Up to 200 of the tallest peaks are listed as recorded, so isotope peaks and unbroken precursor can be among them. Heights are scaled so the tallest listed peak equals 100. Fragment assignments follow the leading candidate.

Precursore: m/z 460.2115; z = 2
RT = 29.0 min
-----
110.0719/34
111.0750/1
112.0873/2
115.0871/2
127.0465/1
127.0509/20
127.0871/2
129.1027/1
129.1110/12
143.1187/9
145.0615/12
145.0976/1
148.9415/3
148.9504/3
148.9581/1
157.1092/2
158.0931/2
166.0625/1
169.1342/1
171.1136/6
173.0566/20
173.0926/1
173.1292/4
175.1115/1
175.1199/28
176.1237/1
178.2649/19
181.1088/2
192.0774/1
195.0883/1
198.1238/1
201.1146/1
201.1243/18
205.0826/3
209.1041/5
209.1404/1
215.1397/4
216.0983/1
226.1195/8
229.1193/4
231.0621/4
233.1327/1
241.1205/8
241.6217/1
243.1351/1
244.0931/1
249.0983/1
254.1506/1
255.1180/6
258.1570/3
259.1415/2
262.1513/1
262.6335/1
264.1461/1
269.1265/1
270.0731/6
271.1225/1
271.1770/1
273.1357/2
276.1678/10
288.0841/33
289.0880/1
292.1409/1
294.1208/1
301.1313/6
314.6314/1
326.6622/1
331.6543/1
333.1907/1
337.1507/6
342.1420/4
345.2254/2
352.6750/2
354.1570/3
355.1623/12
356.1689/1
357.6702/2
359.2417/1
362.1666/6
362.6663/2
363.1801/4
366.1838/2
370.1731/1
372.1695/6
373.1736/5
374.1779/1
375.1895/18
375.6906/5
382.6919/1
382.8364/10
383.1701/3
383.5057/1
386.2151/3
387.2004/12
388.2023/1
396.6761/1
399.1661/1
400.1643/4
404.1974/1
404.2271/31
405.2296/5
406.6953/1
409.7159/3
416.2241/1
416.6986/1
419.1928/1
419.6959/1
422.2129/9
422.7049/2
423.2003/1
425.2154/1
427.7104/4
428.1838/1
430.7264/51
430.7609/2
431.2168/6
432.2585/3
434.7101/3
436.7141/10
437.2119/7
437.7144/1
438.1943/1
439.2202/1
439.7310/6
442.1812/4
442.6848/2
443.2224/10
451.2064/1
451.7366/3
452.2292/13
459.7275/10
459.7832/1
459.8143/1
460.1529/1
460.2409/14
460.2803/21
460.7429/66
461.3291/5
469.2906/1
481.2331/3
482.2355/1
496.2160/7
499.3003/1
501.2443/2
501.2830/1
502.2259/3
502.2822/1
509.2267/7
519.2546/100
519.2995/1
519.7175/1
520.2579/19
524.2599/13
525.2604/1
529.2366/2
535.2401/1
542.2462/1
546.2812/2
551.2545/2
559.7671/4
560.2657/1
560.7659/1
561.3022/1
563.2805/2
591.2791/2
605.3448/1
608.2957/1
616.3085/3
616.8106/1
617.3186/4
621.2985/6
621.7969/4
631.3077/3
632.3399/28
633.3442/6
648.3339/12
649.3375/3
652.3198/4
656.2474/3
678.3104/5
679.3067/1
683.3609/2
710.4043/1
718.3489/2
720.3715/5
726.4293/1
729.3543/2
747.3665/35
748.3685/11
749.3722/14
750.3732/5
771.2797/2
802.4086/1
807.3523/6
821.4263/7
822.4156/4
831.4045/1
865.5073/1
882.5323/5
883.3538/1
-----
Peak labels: 175.1199 -> y1 +R; 276.1678 -> y2 +T; 404.2271 -> y3 +Q; 519.2546 -> y4 +D; 632.3399 -> y5 +I; 747.3665 -> y6 +D; 173.0566 -> b2 +GD; 288.0841 -> b3 +D; 157.1092 -> y1-H2O; 158.0931 -> y1-NH3; 258.1570 -> y2-H2O; 259.1415 -> y2-NH3; 386.2151 -> y3-H2O; 387.2004 -> y3-NH3; 501.2443 -> y4-H2O; 502.2259 -> y4-NH3; 729.3543 -> y6-H2O; 270.0731 -> b3-H2O; 145.0615 -> a2; 451.2064 -> p-H2O++; 112.0873 -> imm(R-NH3); 176.1237 -> y1 iso1; 289.0880 -> b3 iso1; 388.2023 -> y3-NH3 iso1; 405.2296 -> y3 iso1; 520.2579 -> y4 iso1; 633.3442 -> y5 iso1; 748.3685 -> y6 iso1
Ranked matches:
#1 GDDIDQTR (prob. 99%)
Mods: none
Chemical formula: C35H58N12O17
Mass error: +4.5 ppm
Species: Rhizobium etli
Observed mass: 918.408 Da
Residues the ladder does not order: G1-D2

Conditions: Material from Rhizobium etli CFN 42 was analysed. Comparative proteomics of Rhizobium etli CFN42 grown free-living for 6 h in ammonium-succinate minimal medium versus bacteroids isolated from Phaseolus vulgaris nodules at 18 days post-inoculation. Protein profiles were used to identify condition-specific isoenzymes and to infer transcriptional regulatory networks for each state. The sample: strain: CFN42; material: bacteroids from root nodules; setting: symbiosis with Phaseolus vulgaris; time: 18 days post-inoculation. Peptides were produced with trypsin as the protease. Instrument used: LTQ. Fragmentation used: HCD.